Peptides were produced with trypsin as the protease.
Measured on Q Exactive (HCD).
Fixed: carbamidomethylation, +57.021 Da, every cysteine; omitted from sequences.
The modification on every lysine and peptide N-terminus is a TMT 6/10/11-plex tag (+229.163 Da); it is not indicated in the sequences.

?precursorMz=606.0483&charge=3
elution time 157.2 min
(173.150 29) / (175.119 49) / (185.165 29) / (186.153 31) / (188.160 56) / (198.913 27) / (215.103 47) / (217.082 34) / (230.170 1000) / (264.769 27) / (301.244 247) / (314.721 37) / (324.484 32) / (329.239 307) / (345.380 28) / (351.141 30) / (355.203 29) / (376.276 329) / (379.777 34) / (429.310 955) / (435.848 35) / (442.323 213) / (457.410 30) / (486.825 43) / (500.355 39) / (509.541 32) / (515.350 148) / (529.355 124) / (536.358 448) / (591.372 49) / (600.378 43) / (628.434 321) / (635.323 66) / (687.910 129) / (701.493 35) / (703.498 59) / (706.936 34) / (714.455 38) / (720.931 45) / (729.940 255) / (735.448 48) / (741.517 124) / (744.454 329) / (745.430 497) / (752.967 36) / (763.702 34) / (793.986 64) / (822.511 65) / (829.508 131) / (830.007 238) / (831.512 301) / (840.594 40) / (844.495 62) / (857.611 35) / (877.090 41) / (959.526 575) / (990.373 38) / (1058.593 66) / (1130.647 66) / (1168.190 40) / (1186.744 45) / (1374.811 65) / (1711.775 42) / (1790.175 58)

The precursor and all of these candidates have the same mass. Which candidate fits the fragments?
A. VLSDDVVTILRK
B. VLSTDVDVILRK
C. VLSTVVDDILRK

The answer is VLSTDVDVILRK, option B.

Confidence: 99%
Labelled peaks:
215.10 int DV
217.08 int TD
230.17 cleaved tag
301.24 a1
314.72 y3-17^2
329.24 b1
376.28 y1
379.78 y4^2
429.31 y5^2
442.32 b2
486.83 y6^2
515.35 y2-17
529.36 b3
536.36 y7^2
600.38 p-17^3
628.43 y3-17
687.91 y10^2
720.93 b11^2
735.45 y11-18^2
741.52 y4-17
744.45 y11^2
745.43 b5
840.59 y5-17
844.50 b6
857.61 y5
959.53 b7
1058.59 b8
1186.74 y8
1374.81 y10